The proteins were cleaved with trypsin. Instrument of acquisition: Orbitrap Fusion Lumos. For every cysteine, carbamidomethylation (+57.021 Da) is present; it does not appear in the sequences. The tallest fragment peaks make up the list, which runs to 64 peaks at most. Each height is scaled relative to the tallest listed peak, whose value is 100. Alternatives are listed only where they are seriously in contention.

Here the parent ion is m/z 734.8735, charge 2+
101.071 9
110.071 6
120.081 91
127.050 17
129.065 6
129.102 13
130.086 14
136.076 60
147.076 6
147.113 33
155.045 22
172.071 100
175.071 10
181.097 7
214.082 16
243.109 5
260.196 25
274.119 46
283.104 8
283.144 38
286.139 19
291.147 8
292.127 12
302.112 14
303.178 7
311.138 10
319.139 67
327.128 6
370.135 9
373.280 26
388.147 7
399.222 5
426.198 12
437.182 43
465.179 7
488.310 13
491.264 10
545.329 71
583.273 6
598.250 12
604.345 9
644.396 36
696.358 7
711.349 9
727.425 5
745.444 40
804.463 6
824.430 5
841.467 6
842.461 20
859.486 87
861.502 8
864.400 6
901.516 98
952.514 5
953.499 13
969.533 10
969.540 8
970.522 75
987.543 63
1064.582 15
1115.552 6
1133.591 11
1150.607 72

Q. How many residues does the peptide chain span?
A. Number of residues: 13.

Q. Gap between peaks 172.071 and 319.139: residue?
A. A difference of 147.068 is observed; it matches phenylalanine (F), residue mass 147.068.

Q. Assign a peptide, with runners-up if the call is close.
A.
* GNFYQNTVGDLLK (confidence 99%)

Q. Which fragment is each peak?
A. 147.113 is y(1), 260.196 is y(2), 373.280 is y(3), 488.310 is y(4), 545.329 is y(5), 644.396 is y(6), 745.444 is y(7), 859.486 is y(8), 987.543 is y(9), 1150.607 is y(10), 172.071 is b(2), 319.139 is b(3), 129.102 is y(1)-H2O, 130.086 is y(1)-NH3, 842.461 is y(8)-NH3, 969.533 is y(9)-H2O, 970.522 is y(9)-NH3, 1133.591 is y(10)-NH3, 155.045 is b(2)-NH3, 302.112 is b(3)-NH3, 465.179 is b(4)-NH3, 291.147 is a(3), 243.109 is int QN, 283.144 is int FY-CO, 286.139 is int GDL, 292.127 is int YQ, 311.138 is int FY, 399.222 is int GDLL, 101.071 is imm Q, 120.081 is imm F, 136.076 is imm Y

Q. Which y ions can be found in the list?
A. y1, y2, y3, y4, y5, y6, y7, y8, y9 and y10.

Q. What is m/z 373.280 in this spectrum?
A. The m/z 373.280 peak is y(3), meaning the last 3 residues (LLK), charge 1+.

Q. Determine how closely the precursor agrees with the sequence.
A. The m/z should be 734.8752 in theory, so the error is -2.3 ppm.

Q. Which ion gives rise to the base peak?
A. At m/z 172.071: b(2), corresponding to the first 2 residues (GN), charge 1+.